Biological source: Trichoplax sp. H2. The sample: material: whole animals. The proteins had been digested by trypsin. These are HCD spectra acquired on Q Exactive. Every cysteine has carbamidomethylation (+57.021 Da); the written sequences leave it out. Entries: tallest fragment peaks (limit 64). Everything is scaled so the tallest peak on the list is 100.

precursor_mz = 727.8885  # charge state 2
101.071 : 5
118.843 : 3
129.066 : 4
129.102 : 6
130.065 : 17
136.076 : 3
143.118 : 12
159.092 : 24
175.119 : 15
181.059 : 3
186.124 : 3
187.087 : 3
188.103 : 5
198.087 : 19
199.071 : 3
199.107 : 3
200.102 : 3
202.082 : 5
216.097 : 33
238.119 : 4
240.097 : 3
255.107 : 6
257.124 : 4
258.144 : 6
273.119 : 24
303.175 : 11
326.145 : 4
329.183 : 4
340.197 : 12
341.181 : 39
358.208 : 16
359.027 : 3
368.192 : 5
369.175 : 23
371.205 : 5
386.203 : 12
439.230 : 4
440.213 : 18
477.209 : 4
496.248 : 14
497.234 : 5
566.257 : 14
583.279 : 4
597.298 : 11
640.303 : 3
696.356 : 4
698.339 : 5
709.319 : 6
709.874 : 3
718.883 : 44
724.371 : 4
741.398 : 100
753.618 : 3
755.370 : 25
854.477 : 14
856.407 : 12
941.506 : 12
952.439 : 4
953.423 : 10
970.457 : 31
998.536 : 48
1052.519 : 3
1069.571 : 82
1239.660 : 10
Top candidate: QSGIAGSLPNNIQR
P(correct): 99%
PTMs: none
Calculated monoisotopic mass: 1453.7637 Da
Precursor error: -0.9 ppm
Share of listed intensity explained: 66%
Measured neutral mass: 1453.762 Da
Residues the ladder does not order: Q1-S2, P9-I12
Peak labels: y6 at 741.398; y10 at 1069.571; y9 at 998.536; parent-18(2+) at 718.883; b2 at 216.097; b3 at 273.119; b4-17 at 369.175; b2-18 at 198.087; b5-17 at 440.213; a4 at 358.208; y1 at 175.119; y7 at 854.477; b6-18 at 496.248; y8 at 941.506; b4 at 386.203; y2 at 303.175; y12 at 1239.660; internal-SGI at 258.144; b3-18 at 255.107; b4-18 at 368.192; a2 at 188.103; b6-17 at 497.234; a1 at 101.071; internal-SGIA at 329.183; y6-17 at 724.371; internal-AG at 129.066; internal-PNN at 326.145; b7-18 at 583.279; b5-18 at 439.230; b8-18 at 696.356; b2-17 at 199.071
Further peaks fit a co-eluting peptide: QQGPTQSWSNVNTGTTGTYR/3 at m/z 728.34, with b2 at 257.124; y5 at 597.298; b6 at 640.303; y6 at 698.339; y7 at 755.370; y8 at 856.407; y9 at 970.457